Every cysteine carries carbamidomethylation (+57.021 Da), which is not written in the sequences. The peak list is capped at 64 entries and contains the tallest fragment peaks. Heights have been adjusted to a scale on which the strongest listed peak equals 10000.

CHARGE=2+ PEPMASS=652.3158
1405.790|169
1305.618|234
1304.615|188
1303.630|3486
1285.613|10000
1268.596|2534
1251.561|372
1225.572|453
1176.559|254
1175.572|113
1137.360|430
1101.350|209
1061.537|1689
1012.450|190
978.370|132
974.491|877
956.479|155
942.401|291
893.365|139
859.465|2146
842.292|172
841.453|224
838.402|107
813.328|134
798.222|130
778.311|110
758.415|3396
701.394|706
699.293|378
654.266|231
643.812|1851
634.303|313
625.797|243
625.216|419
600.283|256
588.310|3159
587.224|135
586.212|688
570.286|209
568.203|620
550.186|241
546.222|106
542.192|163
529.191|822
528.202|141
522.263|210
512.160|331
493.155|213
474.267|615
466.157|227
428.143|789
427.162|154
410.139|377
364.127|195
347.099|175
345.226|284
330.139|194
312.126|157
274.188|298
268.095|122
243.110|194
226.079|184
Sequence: QNSDTGINEAVR - 0.99
Modified residues: none | Molecular formula: C51H86N18O22 | Mass error: +0.5 ppm | Bonds covered: 10 of 11 | Species: Flavobacterium johnsoniae | Precursor neutral mass: 1302.617 Da | Order not shown by the fragments: V11-R12
Ion assignments: [(274.188, "y2"), (345.226, "y3"), (474.267, "y4"), (588.310, "y5"), (701.394, "y6"), (758.415, "y7"), (859.465, "y8"), (974.491, "y9"), (1061.537, "y10"), (1175.572, "y11"), (243.110, "b2"), (330.139, "b3"), (546.222, "b5"), (841.453, "y8-H2O"), (956.479, "y9-H2O"), (522.263, "y10-H2O++"), (226.079, "b2-NH3"), (312.126, "b3-H2O"), (427.162, "b4-H2O"), (428.143, "b4-NH3"), (528.202, "b5-H2O"), (529.191, "b5-NH3"), (586.212, "b6-NH3"), (699.293, "b7-NH3"), (813.328, "b8-NH3"), (1012.450, "b10-H2O"), (643.812, "precursor-NH3++"), (1303.630, "precursor")]

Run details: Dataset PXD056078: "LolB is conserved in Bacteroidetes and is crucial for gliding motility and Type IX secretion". Sample: Flavobacterium johnsoniae. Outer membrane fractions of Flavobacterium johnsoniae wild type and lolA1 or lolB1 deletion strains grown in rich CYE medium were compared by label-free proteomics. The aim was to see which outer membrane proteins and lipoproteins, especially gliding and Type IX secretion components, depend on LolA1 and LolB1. Peptides were generated by digestion with trypsin. The peptides were measured on timsTOF Pro.